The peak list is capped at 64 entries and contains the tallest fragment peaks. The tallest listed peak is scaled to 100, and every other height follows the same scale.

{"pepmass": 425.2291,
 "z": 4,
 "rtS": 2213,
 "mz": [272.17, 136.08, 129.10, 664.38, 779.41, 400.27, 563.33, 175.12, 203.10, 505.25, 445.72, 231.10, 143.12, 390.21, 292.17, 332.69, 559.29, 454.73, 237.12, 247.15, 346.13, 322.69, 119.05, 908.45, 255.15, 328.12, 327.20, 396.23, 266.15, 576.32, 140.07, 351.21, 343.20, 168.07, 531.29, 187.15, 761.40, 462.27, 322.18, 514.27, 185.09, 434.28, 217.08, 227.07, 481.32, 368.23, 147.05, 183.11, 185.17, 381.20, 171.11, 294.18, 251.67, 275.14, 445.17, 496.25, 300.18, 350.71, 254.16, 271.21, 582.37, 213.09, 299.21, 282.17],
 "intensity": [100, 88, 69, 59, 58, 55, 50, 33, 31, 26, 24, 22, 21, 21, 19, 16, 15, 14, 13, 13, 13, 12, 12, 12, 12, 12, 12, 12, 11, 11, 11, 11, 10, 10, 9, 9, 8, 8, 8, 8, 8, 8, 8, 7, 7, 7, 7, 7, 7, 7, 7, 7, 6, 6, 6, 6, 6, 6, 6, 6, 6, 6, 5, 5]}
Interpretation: YKGLNLTEDTYKPR
Posterior probability: 99%
Formula: C76H120N20O24 | Calculated monoisotopic mass: 1696.8784 Da | Intensity explained: 71% | Bond coverage: 11 of 13 | From protein: Galectin-3-binding protein (LGALS3BP, Q08380) | Protein positions: 394-407 | Taxon: Homo sapiens | Residues whose order the peaks leave open: Y1-K2, G3-L4
Peak annotations: 175.12 y1; 272.17 y2; 400.27 y3; 563.33 y4; 282.17 y4^2; 664.38 y5; 332.69 y5^2; 779.41 y6; 390.21 y6^2; 908.45 y7; 454.73 y7^2; 505.25 y8^2; 292.17 b2; 462.27 b4; 576.32 b5; 254.16 y2-18; 255.15 y2-17; 761.40 y6-18; 381.20 y6-18^2; 445.72 y7-18^2; 496.25 y8-18^2; 275.14 b2-17; 559.29 b5-17; 434.28 a4; 143.12 int(GL-28); 171.11 int(GL); 203.10 int(TE-28); 213.09 int(TE-18); 217.08 int(DT); 231.10 int(TE); 299.21 int(KGL); 328.12 int(TED-18); 346.13 int(TED); 136.08 Y immonium

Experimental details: Sample species: Homo sapiens. Enzymatic digestion was performed using trypsin. Fragmentation: HCD.